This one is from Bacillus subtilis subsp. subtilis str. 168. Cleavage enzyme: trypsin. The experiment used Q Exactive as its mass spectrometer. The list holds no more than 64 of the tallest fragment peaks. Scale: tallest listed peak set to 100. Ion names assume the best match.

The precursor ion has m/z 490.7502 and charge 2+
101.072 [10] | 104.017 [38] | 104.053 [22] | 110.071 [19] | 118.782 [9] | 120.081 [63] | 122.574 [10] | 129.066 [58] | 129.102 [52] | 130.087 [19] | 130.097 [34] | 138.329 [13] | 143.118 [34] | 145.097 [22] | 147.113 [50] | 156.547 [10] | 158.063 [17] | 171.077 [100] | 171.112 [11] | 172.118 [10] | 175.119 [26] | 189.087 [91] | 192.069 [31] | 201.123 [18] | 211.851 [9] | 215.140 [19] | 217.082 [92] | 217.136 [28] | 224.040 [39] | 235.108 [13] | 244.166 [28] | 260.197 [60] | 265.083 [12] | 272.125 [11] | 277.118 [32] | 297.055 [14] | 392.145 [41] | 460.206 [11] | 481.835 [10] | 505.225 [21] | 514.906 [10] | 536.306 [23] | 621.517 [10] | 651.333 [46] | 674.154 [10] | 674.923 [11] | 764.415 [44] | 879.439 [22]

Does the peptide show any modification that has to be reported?
Negative.

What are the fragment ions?
y1 at 147.113; y2 at 260.197; y4 at 536.306; y5 at 651.333; y6 at 764.415; y7 at 879.439; b2 at 217.082; y1-H2O at 129.102; y1-NH3 at 130.087; a2 at 189.087; int DFE at 392.145; int IDFE at 505.225; imm. F at 120.081

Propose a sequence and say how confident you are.
TDIDFELK
Probability correct: 0.99
Alternative assignments: none close

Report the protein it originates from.
Transcription termination/antitermination protein NusG (nusG, Q06795), residues 120 to 127.

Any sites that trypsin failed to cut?
It has none.